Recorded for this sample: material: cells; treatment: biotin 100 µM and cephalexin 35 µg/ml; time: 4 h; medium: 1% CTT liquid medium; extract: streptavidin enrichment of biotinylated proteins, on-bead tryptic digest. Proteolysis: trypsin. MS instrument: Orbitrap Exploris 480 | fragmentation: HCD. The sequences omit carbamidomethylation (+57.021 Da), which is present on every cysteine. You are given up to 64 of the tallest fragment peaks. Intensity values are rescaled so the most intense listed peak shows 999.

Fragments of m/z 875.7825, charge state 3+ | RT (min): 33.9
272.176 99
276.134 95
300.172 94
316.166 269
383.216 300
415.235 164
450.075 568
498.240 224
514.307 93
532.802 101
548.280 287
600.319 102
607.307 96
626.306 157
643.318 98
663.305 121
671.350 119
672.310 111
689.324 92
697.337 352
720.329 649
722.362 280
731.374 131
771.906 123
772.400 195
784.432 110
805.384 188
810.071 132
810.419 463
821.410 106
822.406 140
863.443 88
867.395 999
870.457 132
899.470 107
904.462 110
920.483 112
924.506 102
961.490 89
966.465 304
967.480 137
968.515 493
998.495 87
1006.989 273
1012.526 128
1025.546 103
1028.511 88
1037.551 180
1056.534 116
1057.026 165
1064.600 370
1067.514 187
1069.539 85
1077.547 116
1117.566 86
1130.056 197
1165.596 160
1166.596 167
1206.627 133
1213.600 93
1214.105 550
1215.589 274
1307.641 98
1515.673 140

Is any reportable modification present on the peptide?
The answer is no.

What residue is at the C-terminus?
Residue: arginine (R).

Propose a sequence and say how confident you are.
VVPAFVGQALKGEDFTVFGDGSQTR
ID confidence: confident
Other contenders: nothing close

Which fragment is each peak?
internal PAF	316.17
internal VPAF	415.24
b5	514.31
y5	548.28
internal PAFVGQ	600.32
y6	663.31
y7	720.33
y8	867.40
y9	966.47
y19(2+)	1006.99
y20(2+)	1056.53
y10	1067.51
y21(2+)	1130.06
b23-H2O(2+)	1166.60
y23(2+)	1214.11
y14	1515.67

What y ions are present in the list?
y5, y6, y7, y8, y9, y10, y14, y19, y20, y21 and y23.